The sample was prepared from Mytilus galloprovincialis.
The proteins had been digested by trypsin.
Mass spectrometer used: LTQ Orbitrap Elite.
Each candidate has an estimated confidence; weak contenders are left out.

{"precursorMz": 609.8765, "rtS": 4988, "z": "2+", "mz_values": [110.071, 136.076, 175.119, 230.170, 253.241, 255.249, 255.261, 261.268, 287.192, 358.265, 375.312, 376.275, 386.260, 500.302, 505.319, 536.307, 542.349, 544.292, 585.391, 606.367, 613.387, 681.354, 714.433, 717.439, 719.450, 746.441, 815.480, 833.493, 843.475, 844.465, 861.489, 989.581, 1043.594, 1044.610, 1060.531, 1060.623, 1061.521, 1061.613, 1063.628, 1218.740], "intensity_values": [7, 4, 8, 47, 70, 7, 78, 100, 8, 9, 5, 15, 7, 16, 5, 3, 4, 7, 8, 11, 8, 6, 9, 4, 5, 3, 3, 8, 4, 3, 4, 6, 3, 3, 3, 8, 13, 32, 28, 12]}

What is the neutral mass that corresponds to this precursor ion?
Mass (neutral) 1217.738 Da, computed as (m/z − 1.00728) × 2.

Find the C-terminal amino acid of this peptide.
Lysine [K].

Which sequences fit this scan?
(tmt)-GVNLTEK(tmt)
Reliability: 0.99

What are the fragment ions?
230.170 cleaved tag, 287.192 b1, 358.265 a2, 376.275 y1, 386.260 b2, 500.302 b3, 505.319 y2, 585.391 a4, 606.367 y3, 613.387 b4, 714.433 b5, 719.450 y4, 815.480 y5-H2O, 833.493 y5, 843.475 b6, 1218.740 precursor

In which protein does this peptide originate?
Ankyrin repeat domain-containing protein 42 (MGAL_10B060146, A0A8B6BDE4), residues 363 to 369; it is shared, with other genes numbering 1.

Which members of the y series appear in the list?
y1, y2, y3, y4 and y5.

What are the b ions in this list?
b1, b2, b3, b4, b5 and b6.